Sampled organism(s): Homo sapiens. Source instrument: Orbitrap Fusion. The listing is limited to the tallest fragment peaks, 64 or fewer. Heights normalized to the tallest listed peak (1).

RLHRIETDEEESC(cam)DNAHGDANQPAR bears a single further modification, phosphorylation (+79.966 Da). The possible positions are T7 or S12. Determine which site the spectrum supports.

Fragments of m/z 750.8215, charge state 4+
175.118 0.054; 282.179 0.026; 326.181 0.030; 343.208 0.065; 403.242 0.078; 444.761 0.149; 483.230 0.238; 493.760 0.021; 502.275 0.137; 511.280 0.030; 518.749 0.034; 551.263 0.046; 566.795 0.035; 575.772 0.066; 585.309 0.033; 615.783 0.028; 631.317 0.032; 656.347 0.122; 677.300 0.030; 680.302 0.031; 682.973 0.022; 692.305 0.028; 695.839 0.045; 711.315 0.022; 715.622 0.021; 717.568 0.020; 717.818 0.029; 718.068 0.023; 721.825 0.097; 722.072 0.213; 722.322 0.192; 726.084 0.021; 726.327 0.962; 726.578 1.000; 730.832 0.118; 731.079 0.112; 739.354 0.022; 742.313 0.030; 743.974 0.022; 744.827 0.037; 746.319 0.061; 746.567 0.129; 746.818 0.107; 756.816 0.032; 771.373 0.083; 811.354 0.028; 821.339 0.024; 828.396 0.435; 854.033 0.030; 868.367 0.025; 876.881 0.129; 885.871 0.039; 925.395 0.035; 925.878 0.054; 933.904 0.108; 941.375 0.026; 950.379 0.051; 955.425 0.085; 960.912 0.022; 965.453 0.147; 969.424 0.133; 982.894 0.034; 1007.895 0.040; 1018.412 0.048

Ion(s) b8++ at 551.263, y17++ at 950.379 and y18++ at 1007.895: match for T7, no match for S12. Site: T7. Peptide: RLHRIET(ph)DEEESC(cam)DNAHGDANQPAR.

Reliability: confident
Labelled peaks: 175.118 (y1), 282.179 (b4++), 326.181 (y3-NH3), 343.208 (y3), 403.242 (b6++), 444.761 (b7-H3PO4++), 483.230 (y9++), 502.275 (b8-H3PO4++), 518.749 (y10++), 551.263 (b8++), 566.795 (b9-H3PO4++), 575.772 (y11++), 585.309 (y5), 615.783 (b9++), 631.317 (b10-H3PO4++), 656.347 (y6), 680.302 (b10++), 695.839 (b11-H3PO4++), 726.327 (precursor-H3PO4++++), 726.578 (precursor-H3PO4++++ 13C), 739.354 (b12-H3PO4++), 743.974 (b18+++), 744.827 (b11++), 746.319 (precursor-H2O++++), 746.567 (precursor-NH3++++), 746.818 (precursor-NH3++++ 13C), 756.816 (y14++), 771.373 (y7), 821.339 (y15++), 828.396 (y8), 868.367 (b13++), 876.881 (b14-H3PO4++), 925.878 (b14++), 933.904 (b15-H3PO4++), 941.375 (y17-H2O++), 950.379 (y17++), 965.453 (y9), 969.424 (b16-H3PO4++), 982.894 (b15++), 1007.895 (y18++), 1018.412 (b16++)